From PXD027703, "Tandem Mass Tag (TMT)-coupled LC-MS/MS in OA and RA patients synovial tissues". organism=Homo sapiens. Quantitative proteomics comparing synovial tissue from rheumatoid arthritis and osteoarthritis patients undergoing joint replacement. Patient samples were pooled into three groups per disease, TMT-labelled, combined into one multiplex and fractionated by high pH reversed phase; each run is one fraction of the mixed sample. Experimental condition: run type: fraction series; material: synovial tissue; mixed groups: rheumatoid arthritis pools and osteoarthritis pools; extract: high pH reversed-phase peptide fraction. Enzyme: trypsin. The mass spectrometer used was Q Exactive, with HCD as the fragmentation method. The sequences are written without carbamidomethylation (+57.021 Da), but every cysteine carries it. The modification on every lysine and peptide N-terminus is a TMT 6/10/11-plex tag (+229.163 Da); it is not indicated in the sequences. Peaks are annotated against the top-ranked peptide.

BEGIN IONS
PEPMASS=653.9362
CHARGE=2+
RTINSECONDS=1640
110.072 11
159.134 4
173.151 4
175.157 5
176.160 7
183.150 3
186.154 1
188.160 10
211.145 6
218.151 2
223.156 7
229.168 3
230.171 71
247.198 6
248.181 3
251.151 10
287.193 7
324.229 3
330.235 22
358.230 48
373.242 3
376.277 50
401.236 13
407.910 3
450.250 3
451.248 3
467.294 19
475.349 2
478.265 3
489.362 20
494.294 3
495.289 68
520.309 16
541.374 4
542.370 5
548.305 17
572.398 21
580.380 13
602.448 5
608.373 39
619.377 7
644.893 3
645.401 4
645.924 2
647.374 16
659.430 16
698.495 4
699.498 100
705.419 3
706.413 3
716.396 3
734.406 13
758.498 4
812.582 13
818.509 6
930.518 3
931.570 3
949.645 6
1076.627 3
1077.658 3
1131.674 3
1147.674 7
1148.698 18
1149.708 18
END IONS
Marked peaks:
699.498: y4
230.171: whole tag
495.289: b2
376.277: y1
358.230: b1
608.373: b3
330.235: a1
489.362: y2
467.294: a2
812.582: y5
580.380: a3
110.072: immonium H
251.151: internal HL
223.156: internal HL-CO
949.645: y6
211.145: internal LP
818.509: b5
602.448: y3
183.150: internal LP-CO
478.265: b2-NH3
324.229: internal LPL
Plausible peptides:
1. QHLPLIK [firm, 99%]
Share of listed intensity explained: 65%
Cleavages seen: 6 of 6
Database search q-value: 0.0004
Organism: Homo sapiens
Measured neutral mass: 1305.858 Da